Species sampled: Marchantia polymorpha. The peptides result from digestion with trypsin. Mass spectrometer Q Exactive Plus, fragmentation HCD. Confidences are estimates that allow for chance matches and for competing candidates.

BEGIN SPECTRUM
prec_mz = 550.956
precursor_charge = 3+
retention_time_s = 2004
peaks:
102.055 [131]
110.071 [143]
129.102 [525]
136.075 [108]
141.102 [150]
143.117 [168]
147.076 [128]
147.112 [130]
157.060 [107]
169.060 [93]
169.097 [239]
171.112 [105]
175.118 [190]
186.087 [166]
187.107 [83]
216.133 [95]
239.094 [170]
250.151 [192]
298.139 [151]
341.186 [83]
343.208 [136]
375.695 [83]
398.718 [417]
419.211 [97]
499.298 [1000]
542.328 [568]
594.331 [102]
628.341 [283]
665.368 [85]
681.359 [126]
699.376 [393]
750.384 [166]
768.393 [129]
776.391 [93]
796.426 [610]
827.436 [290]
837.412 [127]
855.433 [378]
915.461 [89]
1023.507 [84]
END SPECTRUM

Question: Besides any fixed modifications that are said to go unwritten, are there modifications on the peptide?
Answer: None to report.

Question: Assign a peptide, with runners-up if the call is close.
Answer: VSRPPGSSSPAEPLNR - secure, 99%

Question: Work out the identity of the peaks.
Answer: {"175.118": "y1", "499.298": "y4", "250.151": "y4²⁺", "628.341": "y5", "699.376": "y6", "796.426": "y7", "398.718": "y7²⁺", "776.391": "y15²⁺", "187.107": "b2", "343.208": "b3", "594.331": "b6", "681.359": "b7", "341.186": "b7²⁺", "768.393": "b8", "855.433": "b9", "1023.507": "b11", "169.097": "b2-H2O", "750.384": "b8-H2O", "375.695": "b8-H2O²⁺", "837.412": "b9-H2O", "419.211": "b9-H2O²⁺", "827.436": "a9", "298.139": "internal PAE", "102.055": "immonium E"}

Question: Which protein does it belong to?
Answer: Nuclear pore complex protein NUP1 (Mp_3g05990, A0AAF6AXW0), residues 313 to 328; number of other genes with the same peptide: 1.